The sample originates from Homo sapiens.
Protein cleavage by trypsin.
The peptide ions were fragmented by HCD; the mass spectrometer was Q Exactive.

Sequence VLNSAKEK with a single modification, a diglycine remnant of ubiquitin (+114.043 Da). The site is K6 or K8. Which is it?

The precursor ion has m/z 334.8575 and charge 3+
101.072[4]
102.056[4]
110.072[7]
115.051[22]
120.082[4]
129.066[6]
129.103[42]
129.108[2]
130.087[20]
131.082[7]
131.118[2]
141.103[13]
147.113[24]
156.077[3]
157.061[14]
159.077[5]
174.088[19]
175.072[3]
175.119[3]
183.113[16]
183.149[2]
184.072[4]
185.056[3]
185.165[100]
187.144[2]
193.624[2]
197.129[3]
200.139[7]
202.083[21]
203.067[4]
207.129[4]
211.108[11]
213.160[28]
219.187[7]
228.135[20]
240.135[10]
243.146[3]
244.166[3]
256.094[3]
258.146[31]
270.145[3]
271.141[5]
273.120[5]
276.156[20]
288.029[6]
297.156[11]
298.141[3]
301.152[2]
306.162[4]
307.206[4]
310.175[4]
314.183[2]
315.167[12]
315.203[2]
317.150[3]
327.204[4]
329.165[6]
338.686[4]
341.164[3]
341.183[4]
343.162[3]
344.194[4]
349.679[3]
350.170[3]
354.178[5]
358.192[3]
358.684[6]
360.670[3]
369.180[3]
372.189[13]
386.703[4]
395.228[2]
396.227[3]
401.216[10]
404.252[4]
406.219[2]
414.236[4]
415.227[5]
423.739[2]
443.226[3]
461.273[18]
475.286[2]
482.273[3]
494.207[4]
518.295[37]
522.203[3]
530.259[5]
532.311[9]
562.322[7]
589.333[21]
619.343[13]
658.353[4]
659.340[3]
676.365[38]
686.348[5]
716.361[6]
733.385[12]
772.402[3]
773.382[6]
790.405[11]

Judged by y1 at 147.113 and y2 at 276.156, the fit is to K6 and not to K8. The modification lies on K6, hence VLNSAK(gg)EK.

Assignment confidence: high
Peak identities: y1 147.113, y2 276.156, y3 518.295, y4 589.333, y5 676.365, y5^2 338.686, y6 790.405, b2 213.160, b3 327.204, b4 414.236, y1-H2O 129.103, y1-NH3 130.087, y2-H2O 258.146, y5-H2O 658.353, y5-NH3 659.340, y6-H2O 772.402, y6-NH3 773.382, y6-H2O^2 386.703, b3-NH3 310.175, b4-H2O 396.227, a2 185.165, int. SA-CO 131.082, int. SA 159.077, int. NS-CO 174.088, int. NS-H2O 184.072, int. LN-CO 200.139, int. NS 202.083, int. LN 228.135, int. NSA 273.120, int. LNS-H2O 297.156, int. AK(gg) 314.183, int. LNS 315.167, int. K(gg)E-CO 344.194, int. K(gg)E-H2O 354.178, int. K(gg)E 372.189, int. SAK(gg) 401.216, int. AK(gg)E 443.226, int. SAK(gg)E 530.259, immonium E 102.056